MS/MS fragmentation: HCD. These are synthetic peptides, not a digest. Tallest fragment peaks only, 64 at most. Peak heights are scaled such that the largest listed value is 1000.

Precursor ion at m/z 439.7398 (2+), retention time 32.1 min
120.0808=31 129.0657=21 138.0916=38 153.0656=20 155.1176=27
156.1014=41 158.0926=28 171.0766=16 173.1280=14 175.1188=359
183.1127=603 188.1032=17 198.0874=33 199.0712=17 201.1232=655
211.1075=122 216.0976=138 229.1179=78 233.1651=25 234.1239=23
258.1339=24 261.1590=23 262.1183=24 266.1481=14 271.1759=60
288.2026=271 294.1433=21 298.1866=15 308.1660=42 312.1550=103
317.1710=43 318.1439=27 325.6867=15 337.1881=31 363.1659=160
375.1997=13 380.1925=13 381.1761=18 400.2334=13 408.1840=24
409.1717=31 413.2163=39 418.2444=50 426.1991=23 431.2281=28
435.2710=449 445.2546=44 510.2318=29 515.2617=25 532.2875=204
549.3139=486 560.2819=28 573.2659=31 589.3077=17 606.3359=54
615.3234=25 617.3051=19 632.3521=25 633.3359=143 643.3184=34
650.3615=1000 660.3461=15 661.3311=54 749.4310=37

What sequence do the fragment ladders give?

A neutral mass of 877.465 Da follows from the precursor at m/z 439.7398 with charge 2+.

y series | from C-terminus | start H2O + H+ (19.018):
y1 175.1188: +156.1010 = R
y2 288.2026: +113.0838 = L/I
y3 435.2710: +147.0684 = F
y4 549.3139: +114.0429 = N
y5 650.3615: +101.0476 = T
y6 749.4310: +99.0695 = V
From the last y ion up to MH+: 129.04 = E

For the matched peptide, EVTNFLR, the calculated mass is 877.466 Da. The mass differences alone cannot distinguish L from I.

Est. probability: 99%
Peak assignments: 120.0808 (imm(F)), 158.0926 (y1-NH3+), 175.1188 (y1+), 188.1032 (int. TN-CO), 198.0874 (int. TN-H2O), 201.1232 (a2+), 211.1075 (b2-H2O+), 216.0976 (int. TN), 229.1179 (b2+), 233.1651 (int. FL-CO), 234.1239 (int. NF-CO), 261.1590 (int. FL), 262.1183 (int. NF), 271.1759 (y2-NH3+), 288.2026 (y2+), 312.1550 (b3-H2O+), 317.1710 (y5-NH3++), 325.6867 (y5++), 363.1659 (int. TNF), 375.1997 (int. NFL), 418.2444 (y3-NH3+), 426.1991 (b4-H2O+), 431.2281 (parent-NH3++), 435.2710 (y3+), 532.2875 (y4-NH3+), 549.3139 (y4+), 573.2659 (b5-H2O+), 632.3521 (y5-H2O+), 633.3359 (y5-NH3+), 650.3615 (y5+), 749.4310 (y6+)